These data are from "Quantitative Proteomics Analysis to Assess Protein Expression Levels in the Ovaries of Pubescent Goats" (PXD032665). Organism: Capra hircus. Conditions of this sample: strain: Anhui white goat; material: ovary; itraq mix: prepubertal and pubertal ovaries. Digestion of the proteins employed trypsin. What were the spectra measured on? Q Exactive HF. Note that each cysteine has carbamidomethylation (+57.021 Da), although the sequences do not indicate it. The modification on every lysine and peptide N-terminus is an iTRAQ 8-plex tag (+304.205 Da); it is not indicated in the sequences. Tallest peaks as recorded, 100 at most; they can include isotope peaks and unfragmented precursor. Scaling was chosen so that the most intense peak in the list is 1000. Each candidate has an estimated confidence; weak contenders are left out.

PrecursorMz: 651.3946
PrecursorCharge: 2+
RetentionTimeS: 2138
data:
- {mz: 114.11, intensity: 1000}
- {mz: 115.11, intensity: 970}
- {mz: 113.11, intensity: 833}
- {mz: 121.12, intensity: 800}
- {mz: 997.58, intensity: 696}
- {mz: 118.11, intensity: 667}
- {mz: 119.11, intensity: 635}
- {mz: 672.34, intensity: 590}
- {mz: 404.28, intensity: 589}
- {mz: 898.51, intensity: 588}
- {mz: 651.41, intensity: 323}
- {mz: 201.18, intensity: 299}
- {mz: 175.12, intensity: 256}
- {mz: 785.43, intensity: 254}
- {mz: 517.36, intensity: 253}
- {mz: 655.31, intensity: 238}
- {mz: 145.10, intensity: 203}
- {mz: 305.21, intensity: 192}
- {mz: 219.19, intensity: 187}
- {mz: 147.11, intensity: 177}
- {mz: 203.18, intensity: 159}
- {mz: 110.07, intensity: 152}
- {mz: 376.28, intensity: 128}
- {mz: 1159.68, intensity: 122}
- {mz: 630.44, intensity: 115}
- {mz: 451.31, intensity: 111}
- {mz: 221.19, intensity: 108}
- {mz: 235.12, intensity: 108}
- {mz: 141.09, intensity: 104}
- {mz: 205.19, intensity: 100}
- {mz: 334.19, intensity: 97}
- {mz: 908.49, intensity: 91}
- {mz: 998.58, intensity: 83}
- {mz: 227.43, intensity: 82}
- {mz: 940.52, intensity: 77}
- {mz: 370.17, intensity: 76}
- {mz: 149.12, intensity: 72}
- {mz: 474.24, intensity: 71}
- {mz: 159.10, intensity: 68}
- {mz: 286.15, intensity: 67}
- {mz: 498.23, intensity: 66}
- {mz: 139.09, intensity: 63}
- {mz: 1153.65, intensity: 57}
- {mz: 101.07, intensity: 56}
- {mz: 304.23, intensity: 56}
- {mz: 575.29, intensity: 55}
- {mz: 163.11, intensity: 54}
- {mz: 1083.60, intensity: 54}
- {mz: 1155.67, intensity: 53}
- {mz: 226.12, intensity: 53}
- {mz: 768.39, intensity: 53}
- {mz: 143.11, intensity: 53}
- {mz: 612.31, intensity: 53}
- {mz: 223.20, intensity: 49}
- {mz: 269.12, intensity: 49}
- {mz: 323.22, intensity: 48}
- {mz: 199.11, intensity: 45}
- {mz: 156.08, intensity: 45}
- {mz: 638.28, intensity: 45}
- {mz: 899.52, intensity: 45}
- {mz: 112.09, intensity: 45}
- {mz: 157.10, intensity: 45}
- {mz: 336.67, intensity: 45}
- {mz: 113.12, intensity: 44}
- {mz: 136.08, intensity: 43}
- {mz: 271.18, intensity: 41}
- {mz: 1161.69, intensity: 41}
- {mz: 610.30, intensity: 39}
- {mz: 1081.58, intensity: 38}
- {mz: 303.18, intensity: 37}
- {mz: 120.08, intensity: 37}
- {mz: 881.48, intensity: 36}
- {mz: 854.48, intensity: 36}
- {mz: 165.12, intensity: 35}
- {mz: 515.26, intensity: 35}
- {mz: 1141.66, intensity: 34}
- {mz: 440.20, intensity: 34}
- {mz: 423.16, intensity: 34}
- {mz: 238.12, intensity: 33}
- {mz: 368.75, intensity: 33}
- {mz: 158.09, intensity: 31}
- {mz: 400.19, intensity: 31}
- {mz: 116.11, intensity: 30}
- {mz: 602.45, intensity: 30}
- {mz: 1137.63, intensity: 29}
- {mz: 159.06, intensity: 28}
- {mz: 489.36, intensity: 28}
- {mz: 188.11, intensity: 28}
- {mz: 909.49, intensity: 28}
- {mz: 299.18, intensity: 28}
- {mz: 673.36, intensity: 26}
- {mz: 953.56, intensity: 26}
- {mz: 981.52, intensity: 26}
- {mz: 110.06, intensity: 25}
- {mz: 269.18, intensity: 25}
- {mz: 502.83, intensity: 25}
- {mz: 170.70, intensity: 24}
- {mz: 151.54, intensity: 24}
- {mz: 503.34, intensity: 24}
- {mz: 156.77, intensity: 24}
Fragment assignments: 101.07 [immonium Q]; 112.09 [immonium R-NH3]; 113.11 [tag reporter]; 113.12 [tag reporter]; 114.11 [tag reporter]; 115.11 [tag reporter]; 116.11 [tag reporter]; 118.11 [tag reporter]; 119.11 [tag reporter]; 121.12 [tag reporter]; 158.09 [y1-NH3+]; 175.12 [y1+]; 199.11 [internal PT]; 286.15 [y2-NH3+]; 303.18 [y2+]; 336.67 [y6++]; 370.17 [internal PTGN]; 376.28 [a1+]; 400.19 [y3-NH3+]; 404.28 [b1+]; 474.24 [y4+]; 498.23 [internal PTGNQ]; 517.36 [b2+]; 575.29 [y5+]; 602.45 [a3+]; 630.44 [b3+]; 655.31 [y6-NH3+]; 672.34 [y6+]; 768.39 [y7-NH3+]; 785.43 [y7+]; 881.48 [y8-NH3+]; 898.51 [y8+]; 899.52 [y8+ isotope]
Best candidate: VLLPTGNQR - confident, 99%
Mods: only the fixed ones; Explained intensity: 62%; Bond coverage: 7 of 8; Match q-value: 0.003